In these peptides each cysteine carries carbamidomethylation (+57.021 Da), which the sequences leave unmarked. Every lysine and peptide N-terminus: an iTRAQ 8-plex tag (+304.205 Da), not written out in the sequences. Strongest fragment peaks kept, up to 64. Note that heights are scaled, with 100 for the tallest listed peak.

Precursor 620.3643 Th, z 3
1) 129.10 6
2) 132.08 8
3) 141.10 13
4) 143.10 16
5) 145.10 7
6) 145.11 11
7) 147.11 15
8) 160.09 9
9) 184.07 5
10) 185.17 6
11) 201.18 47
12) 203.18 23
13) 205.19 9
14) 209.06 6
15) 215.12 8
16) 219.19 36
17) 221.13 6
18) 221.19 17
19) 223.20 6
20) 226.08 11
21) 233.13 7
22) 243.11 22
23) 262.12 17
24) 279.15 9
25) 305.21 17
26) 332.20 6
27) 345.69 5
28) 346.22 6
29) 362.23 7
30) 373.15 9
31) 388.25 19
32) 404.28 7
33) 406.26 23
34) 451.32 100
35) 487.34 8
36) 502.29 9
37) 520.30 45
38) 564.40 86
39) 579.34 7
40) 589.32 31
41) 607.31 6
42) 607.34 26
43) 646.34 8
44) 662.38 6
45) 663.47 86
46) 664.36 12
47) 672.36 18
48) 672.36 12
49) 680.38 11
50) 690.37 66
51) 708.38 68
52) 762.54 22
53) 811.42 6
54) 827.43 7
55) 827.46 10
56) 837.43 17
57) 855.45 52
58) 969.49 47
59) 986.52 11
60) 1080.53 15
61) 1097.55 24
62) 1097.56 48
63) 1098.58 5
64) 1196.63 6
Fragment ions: 451.32 -> y1, 564.40 -> y2, 663.47 -> y3, 762.54 -> y4, 406.26 -> b1, 520.30 -> b2, 607.34 -> b3, 708.38 -> b4, 855.45 -> b5, 969.49 -> b6, 1097.55 -> b7, 1196.63 -> b8, 502.29 -> b2-H2O, 589.32 -> b3-H2O, 690.37 -> b4-H2O, 837.43 -> b5-H2O, 1080.53 -> b7-NH3, 579.34 -> a3, 827.46 -> a5, 262.12 -> FN internal, 305.21 -> intact tag
Candidate: TNSTFNQVVLK 99%
PTMs: only the fixed ones
Precursor mass error: -3.4 ppm
Explained intensity: 60%
Cleavages seen: 10 of 10
From protein: Large ribosomal subunit protein eL18 (Rpl18, P35980)
Stretches of unproven order: none

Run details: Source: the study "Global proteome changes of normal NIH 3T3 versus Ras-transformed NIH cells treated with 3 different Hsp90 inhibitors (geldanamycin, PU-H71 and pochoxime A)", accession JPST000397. Organism(s): Mus musculus. Sample conditions: material: cultured fibroblast cells; time: 24 h treatment; medium: DMEM with 10% fetal bovine serum; mixed in run: normal NIH-3T3 and Ras-transformed NIH-3T3 cells treated with vehicle (DMSO), geldanamycin, PU-H71 or pochoxime A. Digestion was done with trypsin. Acquired on TripleTOF 5600.